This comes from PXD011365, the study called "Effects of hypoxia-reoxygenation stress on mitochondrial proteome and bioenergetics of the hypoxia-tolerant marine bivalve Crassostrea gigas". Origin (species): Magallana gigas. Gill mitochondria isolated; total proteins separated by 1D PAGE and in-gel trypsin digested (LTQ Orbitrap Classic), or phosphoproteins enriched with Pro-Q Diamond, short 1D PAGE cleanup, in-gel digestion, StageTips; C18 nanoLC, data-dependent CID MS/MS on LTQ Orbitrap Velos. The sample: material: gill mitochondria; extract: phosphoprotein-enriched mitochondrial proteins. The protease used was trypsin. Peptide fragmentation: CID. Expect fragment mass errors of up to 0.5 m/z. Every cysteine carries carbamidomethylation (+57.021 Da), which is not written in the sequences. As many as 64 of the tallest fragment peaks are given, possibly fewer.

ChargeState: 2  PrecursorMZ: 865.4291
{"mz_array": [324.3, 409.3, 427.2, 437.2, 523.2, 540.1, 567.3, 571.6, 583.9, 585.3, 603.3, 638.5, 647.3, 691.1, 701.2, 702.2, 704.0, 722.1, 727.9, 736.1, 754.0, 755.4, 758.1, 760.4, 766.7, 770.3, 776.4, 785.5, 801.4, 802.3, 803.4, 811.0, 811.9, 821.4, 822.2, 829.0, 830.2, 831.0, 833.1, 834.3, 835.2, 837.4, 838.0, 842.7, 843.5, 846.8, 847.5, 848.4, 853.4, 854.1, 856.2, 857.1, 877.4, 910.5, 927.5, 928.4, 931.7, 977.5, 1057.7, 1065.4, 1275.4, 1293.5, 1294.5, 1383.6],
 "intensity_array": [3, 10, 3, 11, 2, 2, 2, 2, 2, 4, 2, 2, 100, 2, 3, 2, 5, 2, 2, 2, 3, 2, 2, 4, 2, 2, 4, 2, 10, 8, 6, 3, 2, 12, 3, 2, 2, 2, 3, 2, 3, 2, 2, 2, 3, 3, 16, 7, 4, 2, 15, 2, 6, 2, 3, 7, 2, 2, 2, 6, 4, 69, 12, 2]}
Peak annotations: 324.3 = b3, 409.3 = a4, 437.2 = b4, 647.3 = y12(2+) or b6-H2O, 704.0 = y13(2+), 760.4 = y14(2+), 776.4 = y7, 801.4 = y15-H2O(2+) or y15-NH3(2+), 853.4 = b8, 856.2 = p-H2O(2+), 877.4 = y8, 1065.4 = y10, 1293.5 = y12, 1294.5 = y12 isotope, 1383.6 = b13
Suggested sequence: [Gln->pyro-Glu]-QVLIPMGMTSENVAEK
Reliability: 0.99
Formula: C74H124N18O25S2
Monoisotopic mass: 1728.8426 Da
Precursor mass error: +0.6 ppm
Intensity explained: 62%
Cleavages seen: 7 of 15